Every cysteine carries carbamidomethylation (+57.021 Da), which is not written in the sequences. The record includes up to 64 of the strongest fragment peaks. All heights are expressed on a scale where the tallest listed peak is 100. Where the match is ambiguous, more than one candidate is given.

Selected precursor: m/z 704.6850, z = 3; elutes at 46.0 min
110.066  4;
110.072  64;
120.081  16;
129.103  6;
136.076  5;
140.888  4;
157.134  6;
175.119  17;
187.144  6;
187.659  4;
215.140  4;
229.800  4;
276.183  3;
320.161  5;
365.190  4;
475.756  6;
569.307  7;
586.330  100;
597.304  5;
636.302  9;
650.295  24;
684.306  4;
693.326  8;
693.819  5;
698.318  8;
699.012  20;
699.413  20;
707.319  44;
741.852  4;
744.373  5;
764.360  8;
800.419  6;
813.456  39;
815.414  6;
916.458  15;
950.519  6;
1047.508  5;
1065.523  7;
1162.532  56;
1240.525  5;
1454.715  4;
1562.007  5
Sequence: RPQNTFATMDHNIPTVNR (99%)
Mods: none | Calculated monoisotopic mass: 2111.0331 Da | Precursor mass error: +0.1 ppm | Share of listed intensity explained: 82% | Backbone bonds with an ion: 10 of 17 | Source protein: 3-isopropylmalate dehydratase large subunit (leuC, A0AAP7N5A1) | Residues: 54-71 | Order taken from the database: R1-T5, P14-N17
Interpreted peaks:
110.072  imm H
120.081  imm F
175.119  y1
320.161  internal TFA
365.190  b3-NH3
475.756  y8^2
569.307  y5-NH3
586.330  y5
597.304  b5
650.295  b11^2
698.318  b12-H2O^2
699.012  precursor-NH3^3
699.413  y6
707.319  b12^2
744.373  b6
813.456  y7
815.414  b7
916.458  b8
950.519  y8
1047.508  b9
1065.523  y9
1162.532  b10

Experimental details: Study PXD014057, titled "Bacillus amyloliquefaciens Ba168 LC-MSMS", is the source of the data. Sample from Bacillus amyloliquefaciens. The sample: strain: Ba168 (CGMCC 6462); material: culture supernatant proteins; medium: inorganic nitrogen medium (glucose, ammonium sulfate); time: 72 h; extract: ammonium sulfate precipitate, tryptic digest. The digesting enzyme was trypsin. Spectra were acquired on Q Exactive.